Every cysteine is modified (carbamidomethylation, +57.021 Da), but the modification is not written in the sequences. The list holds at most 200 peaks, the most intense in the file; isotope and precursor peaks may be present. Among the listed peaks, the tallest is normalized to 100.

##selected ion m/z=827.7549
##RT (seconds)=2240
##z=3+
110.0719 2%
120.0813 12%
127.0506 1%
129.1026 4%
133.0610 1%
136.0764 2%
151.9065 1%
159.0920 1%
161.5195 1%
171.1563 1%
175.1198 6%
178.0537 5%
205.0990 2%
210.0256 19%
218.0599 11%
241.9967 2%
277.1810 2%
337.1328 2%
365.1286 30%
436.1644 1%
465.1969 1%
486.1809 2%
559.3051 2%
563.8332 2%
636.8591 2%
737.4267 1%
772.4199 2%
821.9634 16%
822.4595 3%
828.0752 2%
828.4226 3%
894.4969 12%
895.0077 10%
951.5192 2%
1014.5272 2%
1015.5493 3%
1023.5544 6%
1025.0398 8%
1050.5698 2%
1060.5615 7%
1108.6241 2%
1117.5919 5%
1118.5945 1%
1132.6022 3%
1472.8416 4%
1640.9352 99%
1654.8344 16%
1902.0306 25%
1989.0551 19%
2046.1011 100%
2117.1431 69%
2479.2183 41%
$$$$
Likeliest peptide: CGFAGSNFPASIFPSMVGRPILR
Confidence: probable, 90%
Other contenders: n/a
Chemical formula: C112H173N31O29S2; Calculated mass: 2480.2457 Da; Bonds covered: 10 of 22; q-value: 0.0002; Protein match: Actin-related protein 2 (ACA1_074650, L8HGQ4); Protein positions: 19-41; Protein's organism: Acanthamoeba castellanii
Annotation: 120.0813 immonium F | 175.1198 y1+ | 205.0990 internal-GF | 218.0599 b2+ | 337.1328 a3+ | 365.1286 b3+ | 436.1644 b4+ | 636.8591 y11++ | 894.4969 y16++ | 951.5192 y17++ | 1023.5544 y19++ | 1050.5698 y20-NH3++ | 1108.6241 y10-NH3+ | 1132.6022 y21++ | 1472.8416 y13+ | 1640.9352 y15+ | 1902.0306 y17+ | 1989.0551 y18+ | 2046.1011 y19+ | 2117.1431 y20+

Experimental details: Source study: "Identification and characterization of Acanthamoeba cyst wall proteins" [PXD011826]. Derived from Acanthamoeba castellanii str. Neff. Proteomic identification of cyst wall proteins of Acanthamoeba castellanii from purified mature cyst walls. Biological replicates were digested in solution or in gel with trypsin or chymotrypsin and analysed by LC-MS/MS to identify lectin families. Conditions of this sample: strain: Neff; material: purified mature cyst walls. Digestion was done with trypsin.